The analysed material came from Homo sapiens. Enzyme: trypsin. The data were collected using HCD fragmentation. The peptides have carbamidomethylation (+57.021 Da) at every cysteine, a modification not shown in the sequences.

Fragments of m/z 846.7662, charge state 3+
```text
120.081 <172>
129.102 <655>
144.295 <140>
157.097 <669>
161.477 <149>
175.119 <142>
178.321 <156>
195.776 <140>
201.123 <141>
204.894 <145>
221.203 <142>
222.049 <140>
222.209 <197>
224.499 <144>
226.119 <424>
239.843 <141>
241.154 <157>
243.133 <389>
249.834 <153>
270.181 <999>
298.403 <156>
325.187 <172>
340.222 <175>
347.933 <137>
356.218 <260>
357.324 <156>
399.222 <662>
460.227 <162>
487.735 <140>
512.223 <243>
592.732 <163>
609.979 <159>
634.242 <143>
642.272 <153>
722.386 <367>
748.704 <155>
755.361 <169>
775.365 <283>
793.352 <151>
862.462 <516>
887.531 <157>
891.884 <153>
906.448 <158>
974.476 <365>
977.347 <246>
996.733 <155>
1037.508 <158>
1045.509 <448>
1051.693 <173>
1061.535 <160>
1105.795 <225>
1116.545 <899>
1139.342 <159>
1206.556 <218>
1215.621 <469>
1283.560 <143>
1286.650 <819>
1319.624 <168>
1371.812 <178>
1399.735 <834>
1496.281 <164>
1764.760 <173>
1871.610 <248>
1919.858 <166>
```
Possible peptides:
#1 [+43.0058]-LLEVSDDPQVLAVAAHDVGEYVR: 0.99
PTMs: carbamylation on the N-terminus
Theoretical neutral mass: 2537.2762 Da
Precursor mass error: +0.2 ppm
Matched intensity: 54%
Bond coverage: 12 of 22
Source protein: V-type proton ATPase subunit H (ATP6V1H, Q9UI12)
Taxon: Homo sapiens
Stretches of unproven order: V4-D7, P8-V10, H16-D17, V18-V22
Ion assignments:
ion	m/z
a1+	129.102
b1+	157.097
y1+	175.119
PQ internal	226.119
LE internal	243.133
b2+	270.181
PQV internal	325.187
b3+	399.222
y8++	487.735
y6+	722.386
y16++	862.462
y8+	974.476
y9+	1045.509
y20-H2O++	1061.535
y10+	1116.545
y11+	1215.621
y12+	1286.650
y13+	1399.735